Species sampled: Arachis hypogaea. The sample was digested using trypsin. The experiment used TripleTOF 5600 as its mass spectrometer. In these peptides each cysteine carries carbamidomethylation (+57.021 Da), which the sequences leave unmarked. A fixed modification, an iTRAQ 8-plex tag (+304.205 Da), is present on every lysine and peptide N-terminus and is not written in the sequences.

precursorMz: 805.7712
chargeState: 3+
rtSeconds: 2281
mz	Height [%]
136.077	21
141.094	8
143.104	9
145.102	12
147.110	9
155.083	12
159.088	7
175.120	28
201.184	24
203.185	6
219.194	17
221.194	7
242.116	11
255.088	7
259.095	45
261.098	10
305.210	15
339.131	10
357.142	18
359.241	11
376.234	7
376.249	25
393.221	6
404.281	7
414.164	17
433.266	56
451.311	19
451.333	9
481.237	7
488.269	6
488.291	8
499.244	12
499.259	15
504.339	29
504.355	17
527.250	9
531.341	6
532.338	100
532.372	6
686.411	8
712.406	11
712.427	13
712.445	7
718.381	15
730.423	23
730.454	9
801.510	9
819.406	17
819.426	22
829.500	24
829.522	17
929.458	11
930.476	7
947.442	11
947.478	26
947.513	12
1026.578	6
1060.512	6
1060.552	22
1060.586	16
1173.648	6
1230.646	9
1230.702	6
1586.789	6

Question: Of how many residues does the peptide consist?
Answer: The peptide is 21 residues long.

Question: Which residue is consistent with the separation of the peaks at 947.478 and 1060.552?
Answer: The spacing comes out at 113.074. That corresponds to leucine or isoleucine (L/I), residue mass 113.084.

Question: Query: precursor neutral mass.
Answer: 2414.292 Da, which is the difference m/z − 1.00728 multiplied by 3.

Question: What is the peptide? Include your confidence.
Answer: AGVPTVPGSDGLLQTTEEAIR 0.99

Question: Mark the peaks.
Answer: internal-PG (155.083) | y(1) (175.120) | intact tag (305.210) | internal-PGSD (357.142) | y(3) (359.241) | b(1) (376.249) | internal-PGSDG (414.164) | b(2) (433.266) | y(4) (488.291) | a(3) (504.339) | b(3) (532.338) | b(5)-H2O (712.427) | y(6) (718.381) | b(5) (730.454) | a(6) (801.510) | y(7) (819.426) | b(6) (829.500) | y(8)-H2O (929.458) | y(8) (947.478) | y(9) (1060.552) | y(10) (1173.648) | y(11) (1230.646) | y(15) (1586.789)

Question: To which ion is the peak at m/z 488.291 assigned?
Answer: Peak at m/z 488.291, assigned y(4): the last 4 residues (EAIR), charge 1+.